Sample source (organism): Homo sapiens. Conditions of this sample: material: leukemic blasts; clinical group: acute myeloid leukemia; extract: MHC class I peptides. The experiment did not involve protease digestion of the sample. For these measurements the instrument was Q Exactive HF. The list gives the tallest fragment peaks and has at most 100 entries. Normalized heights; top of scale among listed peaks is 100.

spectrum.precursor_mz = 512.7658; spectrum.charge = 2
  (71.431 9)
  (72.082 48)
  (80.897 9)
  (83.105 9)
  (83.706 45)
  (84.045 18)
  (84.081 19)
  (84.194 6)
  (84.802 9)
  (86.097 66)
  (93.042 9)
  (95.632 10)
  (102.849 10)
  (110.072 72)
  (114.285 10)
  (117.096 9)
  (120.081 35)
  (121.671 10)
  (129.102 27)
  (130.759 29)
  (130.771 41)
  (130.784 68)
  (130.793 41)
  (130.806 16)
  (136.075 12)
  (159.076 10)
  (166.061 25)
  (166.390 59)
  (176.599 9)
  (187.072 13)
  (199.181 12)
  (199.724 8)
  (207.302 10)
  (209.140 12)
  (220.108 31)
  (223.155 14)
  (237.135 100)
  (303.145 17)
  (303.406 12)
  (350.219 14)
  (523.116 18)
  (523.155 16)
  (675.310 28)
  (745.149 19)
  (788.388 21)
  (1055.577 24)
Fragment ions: y2 303.15 | y6 675.31 | y7 788.39 | b2 237.14 | b3 350.22 | a2 209.14 | V immonium 72.08 | L/I immonium 86.10 | H immonium 110.07 | F immonium 120.08
ID: VHIADVSHF (90%)
Mods: none
Molecular formula: C47H69N13O13
Mass error: +3.2 ppm
Backbone bonds with an ion: 3 of 8
Protein match: Exosome complex exonuclease RRP44 (DIS3, Q9Y2L1)
Location: 504-512
Taxon: Homo sapiens
Neutral mass: 1023.517 Da